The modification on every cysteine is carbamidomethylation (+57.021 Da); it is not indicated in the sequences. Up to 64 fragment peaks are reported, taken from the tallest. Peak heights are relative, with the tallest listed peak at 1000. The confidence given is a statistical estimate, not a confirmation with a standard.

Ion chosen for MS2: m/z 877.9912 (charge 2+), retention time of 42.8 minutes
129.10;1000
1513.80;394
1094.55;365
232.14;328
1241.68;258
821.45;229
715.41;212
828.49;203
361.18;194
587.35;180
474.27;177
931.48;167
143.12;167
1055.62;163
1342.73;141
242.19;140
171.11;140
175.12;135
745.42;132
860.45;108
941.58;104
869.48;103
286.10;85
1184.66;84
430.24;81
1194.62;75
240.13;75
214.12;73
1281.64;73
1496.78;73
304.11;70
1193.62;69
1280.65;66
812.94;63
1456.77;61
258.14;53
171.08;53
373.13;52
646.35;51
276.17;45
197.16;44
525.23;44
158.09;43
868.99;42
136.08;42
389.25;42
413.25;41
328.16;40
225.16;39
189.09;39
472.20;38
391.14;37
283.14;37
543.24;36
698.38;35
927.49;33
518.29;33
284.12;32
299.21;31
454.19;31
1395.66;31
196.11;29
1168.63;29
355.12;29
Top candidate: IKGNTGENLLQLLEGR (99%)
PTMs: none | Calculated monoisotopic mass: 1753.9686 Da | Precursor mass error: -0.5 ppm | Share of listed intensity explained: 50% | Bond coverage: 15 of 15 | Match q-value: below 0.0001 | Protein match: Small ribosomal subunit protein uS4 (rpsD, B6EPU8) | Position in protein: 82-97 | Organism: Aliivibrio salmonicida | Precursor neutral mass: 1753.968 Da | Residues whose order the peaks leave open: none
Peak identities: 1513.80: y14, 232.14: y2, 1241.68: y11, 821.45: y15++, 715.41: y6, 828.49: y7, 361.18: y3, 587.35: y5, 474.27: y4, 1055.62: y9, 1342.73: y12, 242.19: b2, 175.12: y1, 941.58: y8, 869.48: parent-NH3++, 1184.66: y10, 1496.78: y14-NH3, 812.94: y15-NH3++, 1456.77: y13, 158.09: y1-NH3, 868.99: parent-H2O++, 413.25: b4, 225.16: b2-NH3, 698.38: y6-NH3, 927.49: b9, 299.21: b3, 1168.63: b11

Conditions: Material from Aliivibrio salmonicida LFI1238 was analysed. Conditions of this sample: strain: LFI1238; medium: minimal medium with 1% beta-chitin as sole carbon source; time: mid-exponential phase. Proteolysis: trypsin. Spectra were recorded on Q Exactive using HCD fragmentation.